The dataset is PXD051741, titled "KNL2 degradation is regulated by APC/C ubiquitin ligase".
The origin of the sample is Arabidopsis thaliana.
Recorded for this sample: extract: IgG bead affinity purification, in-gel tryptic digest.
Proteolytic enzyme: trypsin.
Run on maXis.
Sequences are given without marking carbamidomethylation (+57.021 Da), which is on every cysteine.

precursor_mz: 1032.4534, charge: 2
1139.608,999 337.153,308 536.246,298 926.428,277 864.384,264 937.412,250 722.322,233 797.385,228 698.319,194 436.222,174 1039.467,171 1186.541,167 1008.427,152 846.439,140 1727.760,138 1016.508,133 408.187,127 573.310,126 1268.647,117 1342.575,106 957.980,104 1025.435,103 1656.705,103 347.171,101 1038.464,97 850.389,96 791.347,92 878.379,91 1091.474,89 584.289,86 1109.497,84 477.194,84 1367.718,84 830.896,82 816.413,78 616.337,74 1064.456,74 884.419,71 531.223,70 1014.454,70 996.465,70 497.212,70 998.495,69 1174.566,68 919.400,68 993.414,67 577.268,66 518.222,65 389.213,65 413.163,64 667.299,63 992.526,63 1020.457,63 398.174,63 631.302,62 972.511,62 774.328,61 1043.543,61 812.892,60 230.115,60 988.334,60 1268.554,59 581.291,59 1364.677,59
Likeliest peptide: VFDDSVESFTSGAWQAFGN (probable)
Chemical formula: C93H126N22O32
Precursor mass error: +0.7 ppm
Share of listed intensity explained: 30%
Bonds covered: 8 of 18
Specificity: one end was not made by the enzyme
Order taken from the database: V1-D4, S5-F9, G12-A13, F17-N19
Labelled peaks:
ion	m/z
y3	337.153
y5	536.246
y9	937.412
y6	722.322
b9-H2O	1008.427
b16	1727.760
y4	408.187
b13	1342.575
b15	1656.705
QAF internal	347.171
y10	1038.464
y8	850.389
b10-H2O	1109.497
b4	477.194
y9-H2O	919.400
y10-H2O	1020.457
b7-H2O	774.328